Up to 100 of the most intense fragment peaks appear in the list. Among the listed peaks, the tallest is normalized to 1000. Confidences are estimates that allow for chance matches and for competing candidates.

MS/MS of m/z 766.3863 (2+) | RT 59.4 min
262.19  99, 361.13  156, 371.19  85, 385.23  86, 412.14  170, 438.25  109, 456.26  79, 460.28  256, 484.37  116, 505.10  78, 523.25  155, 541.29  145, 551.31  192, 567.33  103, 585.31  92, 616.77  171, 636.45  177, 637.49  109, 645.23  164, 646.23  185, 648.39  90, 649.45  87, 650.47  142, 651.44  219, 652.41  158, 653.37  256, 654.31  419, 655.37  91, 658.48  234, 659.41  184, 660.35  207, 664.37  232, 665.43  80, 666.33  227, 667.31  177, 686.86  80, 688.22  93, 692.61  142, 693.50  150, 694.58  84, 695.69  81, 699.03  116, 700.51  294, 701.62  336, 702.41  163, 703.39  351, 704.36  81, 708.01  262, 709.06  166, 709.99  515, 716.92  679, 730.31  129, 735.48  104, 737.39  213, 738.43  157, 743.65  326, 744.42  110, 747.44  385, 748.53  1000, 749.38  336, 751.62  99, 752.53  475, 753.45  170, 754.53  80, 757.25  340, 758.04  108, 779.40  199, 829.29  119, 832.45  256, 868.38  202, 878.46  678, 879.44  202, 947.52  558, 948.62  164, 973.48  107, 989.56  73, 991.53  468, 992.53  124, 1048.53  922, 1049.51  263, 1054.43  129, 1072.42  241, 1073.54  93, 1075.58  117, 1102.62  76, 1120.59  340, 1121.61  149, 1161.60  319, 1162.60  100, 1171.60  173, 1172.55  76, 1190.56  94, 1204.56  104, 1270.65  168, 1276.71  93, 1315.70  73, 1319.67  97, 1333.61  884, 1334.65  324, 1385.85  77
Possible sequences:
* VVGDLTDEGWVVDK | 99%
Formula: C68H106N16O24 | Theoretical neutral mass: 1530.7566 Da | Intensity explained: 38% | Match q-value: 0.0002 | From protein: 6-carboxy-5,6,7,8-tetrahydropterin synthase (FQA18_09105, A0A558GB15) | Precursor neutral mass: 1530.758 Da | Residues the ladder does not order: none
Annotation: 262.19 -> y2, 361.13 -> y3, 371.19 -> b4, 456.26 -> a5, 460.28 -> y4, 484.37 -> b5, 567.33 -> b6-H2O, 585.31 -> b6, 646.23 -> y5, 700.51 -> b7, 703.39 -> y6, 704.36 -> y6 M+1, 716.92 -> y13 2+, 757.25 -> p-H2O 2+, 832.45 -> y7, 868.38 -> b9-H2O, 947.52 -> y8, 948.62 -> y8 M+1, 1048.53 -> y9, 1049.51 -> y9 M+1, 1054.43 -> b10-H2O, 1072.42 -> b10, 1073.54 -> b10 M+1, 1161.60 -> y10, 1162.60 -> y10 M+1, 1171.60 -> b11, 1172.55 -> b11 M+1, 1270.65 -> b12, 1276.71 -> y11, 1315.70 -> y12-H2O, 1333.61 -> y12, 1334.65 -> y12 M+1, 1385.85 -> b13

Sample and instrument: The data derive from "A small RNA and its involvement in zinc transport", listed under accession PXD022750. Sample organism: Haloferax volcanii. Experimental condition: strain: H66; genotype: wild type; material: cells; extract: cytosolic fraction; medium: Hv-Ca medium with uracil; time: exponential phase (OD650 0.6-0.74). Cleaved with trypsin. Fragmentation by CID; spectra measured on LTQ Orbitrap Velos. Fragment masses are of low resolution, good to about 0.5 m/z.